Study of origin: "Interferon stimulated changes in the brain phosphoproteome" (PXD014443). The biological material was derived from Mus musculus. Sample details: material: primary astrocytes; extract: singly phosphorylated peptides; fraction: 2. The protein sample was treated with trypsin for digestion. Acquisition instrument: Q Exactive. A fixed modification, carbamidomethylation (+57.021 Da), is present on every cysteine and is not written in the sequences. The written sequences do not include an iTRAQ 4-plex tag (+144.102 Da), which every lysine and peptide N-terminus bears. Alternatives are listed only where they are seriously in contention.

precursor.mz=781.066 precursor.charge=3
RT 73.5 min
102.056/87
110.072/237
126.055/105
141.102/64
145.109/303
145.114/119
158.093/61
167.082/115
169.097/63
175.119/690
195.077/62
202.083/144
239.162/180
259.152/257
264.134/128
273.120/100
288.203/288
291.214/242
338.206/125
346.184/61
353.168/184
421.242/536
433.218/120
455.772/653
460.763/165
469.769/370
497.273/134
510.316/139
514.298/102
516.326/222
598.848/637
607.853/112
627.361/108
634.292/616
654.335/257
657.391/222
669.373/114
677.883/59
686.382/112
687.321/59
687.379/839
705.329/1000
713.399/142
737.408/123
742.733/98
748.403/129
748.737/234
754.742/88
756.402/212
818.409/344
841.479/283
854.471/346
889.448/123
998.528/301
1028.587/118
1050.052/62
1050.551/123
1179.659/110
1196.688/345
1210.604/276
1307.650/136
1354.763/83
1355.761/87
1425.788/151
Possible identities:
#1 NSSSNALAGTPAKS(ph)PSQSLR - 95%
Formula: C88[13C]6H162N29[15N]2O36P | Calculated monoisotopic mass: 2340.1678 Da | Intensity explained: 52% | Bond coverage: 10 of 19 | Species: Mus musculus | Observed mass: 2340.176 Da | Residues whose order the peaks leave open: S4-N5, G9-S14, P15-S18
Peak assignments: 141.102 -> internal PA-CO; 145.109 -> intact tag; 158.093 -> y1-NH3; 169.097 -> internal PA; 175.119 -> y1; 202.083 -> internal SN; 259.152 -> b1; 273.120 -> internal SNA; 288.203 -> y2; 346.184 -> b2; 433.218 -> b3; 598.848 -> y10-H3PO4++; 634.292 -> b5; 669.373 -> y6-H2O; 677.883 -> y12-H3PO4++; 687.321 -> b6-H2O; 687.379 -> y6; 705.329 -> b6; 713.399 -> y13-H3PO4++; 748.403 -> precursor-H3PO4+++; 748.737 -> precursor-H3PO4+++ isotope; 756.402 -> y7-H3PO4; 818.409 -> b7; 889.448 -> b8; 1196.688 -> y10-H3PO4; 1354.763 -> y12-H3PO4; 1355.761 -> y12-H3PO4 isotope; 1425.788 -> y13-H3PO4